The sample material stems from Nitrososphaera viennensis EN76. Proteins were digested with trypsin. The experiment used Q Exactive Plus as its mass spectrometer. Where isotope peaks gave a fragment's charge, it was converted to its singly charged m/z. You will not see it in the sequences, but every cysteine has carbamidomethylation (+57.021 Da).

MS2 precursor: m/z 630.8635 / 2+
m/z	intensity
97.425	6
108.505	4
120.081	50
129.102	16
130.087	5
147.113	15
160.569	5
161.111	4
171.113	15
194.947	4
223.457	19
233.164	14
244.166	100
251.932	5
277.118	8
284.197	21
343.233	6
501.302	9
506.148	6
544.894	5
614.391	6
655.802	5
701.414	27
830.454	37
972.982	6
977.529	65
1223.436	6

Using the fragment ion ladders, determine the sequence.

The precursor m/z of 630.8635 at charge 2+ translates to a neutral mass of 1259.712 Da.

y series (read from the C-terminus; start 19.018, water plus a proton):
y1 147.113: +128.095 = K
y2 244.166: +97.053 = P
y3 343.233: +99.067 = V
y5 501.302: +158.069 = maybe A + S, or G + T; order not shown
y6 614.391: +113.089 = L/I
y7 701.414: +87.023 = S
y8 830.454: +129.040 = E
y9 977.529: +147.075 = F
How far from the last y ion to MH+? 283.19 = a gap, left open

Reading from the N-terminal end, the b series starts at a proton (1.007):
b2 171.113: +170.106 = maybe A + V, or G + L/I; order not shown
b3 284.197: +113.084 = L/I

From these steps alone: [gap 170.106]LFESL[gap 158.069]VPK. Each L may be isoleucine.

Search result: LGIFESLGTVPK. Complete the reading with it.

Gap 170.106 -> LG (170.106)
Gap 158.069 -> GT (158.069)
Peptide mass: 1259.713 Da (calculated).

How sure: very high
Peaks accounted for: immonium F (120.081), y1-H2O (129.102), y1-NH3 (130.087), y1 (147.113), b2 (171.113), y2 (244.166), int. FE (277.118), b3 (284.197), y3 (343.233), y5 (501.302), y6 (614.391), y7 (701.414), y8 (830.454), y9 (977.529)